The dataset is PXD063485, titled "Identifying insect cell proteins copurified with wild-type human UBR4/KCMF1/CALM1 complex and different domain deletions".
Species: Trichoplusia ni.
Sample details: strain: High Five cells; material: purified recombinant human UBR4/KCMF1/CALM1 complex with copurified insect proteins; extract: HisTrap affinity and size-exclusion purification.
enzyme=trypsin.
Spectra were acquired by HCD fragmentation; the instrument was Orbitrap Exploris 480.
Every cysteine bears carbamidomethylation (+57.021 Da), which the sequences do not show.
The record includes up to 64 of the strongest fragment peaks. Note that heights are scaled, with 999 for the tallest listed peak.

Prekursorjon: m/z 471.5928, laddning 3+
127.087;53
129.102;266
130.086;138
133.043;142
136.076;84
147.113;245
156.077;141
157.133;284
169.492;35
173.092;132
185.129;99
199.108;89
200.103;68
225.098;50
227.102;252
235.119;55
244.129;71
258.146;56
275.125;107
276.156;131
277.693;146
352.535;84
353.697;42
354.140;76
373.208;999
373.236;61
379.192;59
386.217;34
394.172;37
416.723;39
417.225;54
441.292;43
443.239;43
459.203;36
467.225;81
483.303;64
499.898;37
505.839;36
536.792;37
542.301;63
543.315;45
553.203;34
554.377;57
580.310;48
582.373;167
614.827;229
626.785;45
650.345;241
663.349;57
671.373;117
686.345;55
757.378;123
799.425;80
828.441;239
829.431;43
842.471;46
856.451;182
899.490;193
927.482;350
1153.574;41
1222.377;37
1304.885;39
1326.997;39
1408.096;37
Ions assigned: y1 +K (147.113); y2 +E (276.156); y3 +P (373.208); y5 +AV (543.315); y7 +GA (671.373); y12^2+ (614.827); y13^2+ +A (650.345); b2 +LA (185.129); b5 +ARA (483.303); b6 +V (582.373); b8 +CG (799.425); y1-H2O (129.102); y1-NH3 (130.086); y2-H2O (258.146); a2 (157.133); a6 (554.377); int PE-CO (199.108); int GAA (200.103); int PE (227.102); Imm-C(cam) (133.043)
Sequence: LAARAVCGAAVPEK (99%)
Modified residues: only the fixed ones | Error: -2.8 ppm | Backbone bonds with an ion: 10 of 13 | Protein's organism: Trichoplusia ni | Observed mass: 1411.757 Da | Order not shown by the fragments: A3-A5, A10-V11